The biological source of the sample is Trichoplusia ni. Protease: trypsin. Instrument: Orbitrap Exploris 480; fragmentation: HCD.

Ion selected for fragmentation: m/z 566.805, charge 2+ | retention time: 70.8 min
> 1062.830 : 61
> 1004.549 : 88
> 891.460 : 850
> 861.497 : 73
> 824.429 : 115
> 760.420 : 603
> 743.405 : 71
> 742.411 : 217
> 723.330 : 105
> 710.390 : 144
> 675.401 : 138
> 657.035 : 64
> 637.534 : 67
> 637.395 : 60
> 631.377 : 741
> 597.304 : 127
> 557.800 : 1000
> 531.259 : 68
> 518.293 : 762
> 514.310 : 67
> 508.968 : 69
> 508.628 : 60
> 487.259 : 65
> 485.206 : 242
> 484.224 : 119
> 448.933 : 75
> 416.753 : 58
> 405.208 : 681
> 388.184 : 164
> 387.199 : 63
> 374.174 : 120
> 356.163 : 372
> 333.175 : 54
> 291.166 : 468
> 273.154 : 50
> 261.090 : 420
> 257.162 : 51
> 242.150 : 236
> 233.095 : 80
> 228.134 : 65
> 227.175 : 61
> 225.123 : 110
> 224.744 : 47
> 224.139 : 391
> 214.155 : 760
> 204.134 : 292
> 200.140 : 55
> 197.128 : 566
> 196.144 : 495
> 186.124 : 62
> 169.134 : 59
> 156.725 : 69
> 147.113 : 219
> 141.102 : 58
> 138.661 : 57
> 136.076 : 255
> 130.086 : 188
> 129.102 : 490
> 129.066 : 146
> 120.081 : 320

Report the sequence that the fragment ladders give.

Precursor m/z 566.805 at 2+ works out to 1131.595 Da neutral mass.

y series from the C-terminal end, starting value H2O + H+ (19.018):
y1 147.113: +128.095 = K
y2 204.134: +57.021 = G
y3 291.166: +87.032 = S
y4 405.208: +114.042 = N
y5 518.293: +113.085 = L/I
y6 631.377: +113.084 = L/I
y7 760.420: +129.043 = E
y8 891.460: +131.040 = M
y9 1004.549: +113.089 = L/I
Subtract the last y ion from the whole peptide (MH+): 128.05 = Q

Calculated mass 1131.596 Da; matched peptide QLMELLNSGK. The masses do not tell L from I, so that choice is not read from the ladders.

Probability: 99%
Fragment matches: y1+ 147.113; y2+ 204.134; y3+ 291.166; y4+ 405.208; y5+ 518.293; y6+ 631.377; y7+ 760.420; y8+ 891.460; y9+ 1004.549; b2+ 242.150; y1-H2O+ 129.102; y1-NH3+ 130.086; y2-H2O+ 186.124; y3-H2O+ 273.154; y4-H2O+ 387.199; y4-NH3+ 388.184; y7-H2O+ 742.411; b2-H2O+ 224.139; b2-NH3+ 225.123; b3-NH3+ 356.163; b4-H2O+ 484.224; b4-NH3+ 485.206; b5-H2O+ 597.304; b6-H2O+ 710.390; b7-H2O+ 824.429; a2+ 214.155; parent-H2O++ 557.800; internal-LN-CO 200.140; internal-LL 227.175; internal-LN 228.134; internal-ME-CO 233.095; internal-ME 261.090; internal-LME 374.174; internal-LMEL 487.259